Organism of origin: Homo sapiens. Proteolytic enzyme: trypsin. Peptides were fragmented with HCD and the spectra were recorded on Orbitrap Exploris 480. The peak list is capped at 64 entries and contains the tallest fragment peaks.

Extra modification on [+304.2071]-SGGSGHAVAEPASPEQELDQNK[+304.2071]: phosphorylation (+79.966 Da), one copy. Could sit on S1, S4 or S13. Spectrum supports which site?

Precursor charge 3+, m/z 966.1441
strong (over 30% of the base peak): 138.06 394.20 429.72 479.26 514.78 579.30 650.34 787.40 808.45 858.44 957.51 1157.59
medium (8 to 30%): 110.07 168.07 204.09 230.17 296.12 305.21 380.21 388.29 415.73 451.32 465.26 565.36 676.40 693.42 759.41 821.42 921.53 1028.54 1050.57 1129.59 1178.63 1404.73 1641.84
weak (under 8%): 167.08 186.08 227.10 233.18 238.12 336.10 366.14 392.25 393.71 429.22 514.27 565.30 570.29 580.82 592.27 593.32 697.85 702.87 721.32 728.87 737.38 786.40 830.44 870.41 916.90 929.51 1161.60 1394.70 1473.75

The site that agrees with b6²⁺ at 394.20, b7²⁺ at 429.72 and b8²⁺ at 479.26 is S13 and not S4. Supporting ion data: b6²⁺ at 394.20, b7²⁺ at 429.72 and b8²⁺ at 479.26. Fit: S13, not S1. The site is S13: [+304.2071]-SGGSGHAVAEPAS[+79.9663]PEQELDQNK[+304.2071].

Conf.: very likely
Assignments: 451.32 y1, 565.36 y2, 693.42 y3, 808.45 y4, 921.53 y5, 1050.57 y6, 1178.63 y7, 1404.73 y9, 702.87 y9²⁺, 870.41 y12²⁺, 392.25 b1, 593.32 b4, 650.34 b5, 787.40 b6, 394.20 b6²⁺, 858.44 b7, 429.72 b7²⁺, 957.51 b8, 479.26 b8²⁺, 1028.54 b9, 514.78 b9²⁺, 1157.59 b10, 579.30 b10²⁺, 676.40 y3-NH3, 1161.60 y7-NH3, 580.82 y7-H2O²⁺, 1473.75 y10-H3PO4, 737.38 y10-H3PO4²⁺, 1641.84 y12-H3PO4, 821.42 y12-H3PO4²⁺, 570.29 b10-H2O²⁺, 1394.70 b13-H3PO4, 697.85 b13-H3PO4²⁺, 759.41 a6, 830.44 a7, 929.51 a8, 1129.59 a10, 227.10 int(EP), 336.10 int(PAS[+79.9663]), 110.07 H immonium, 305.21 whole tag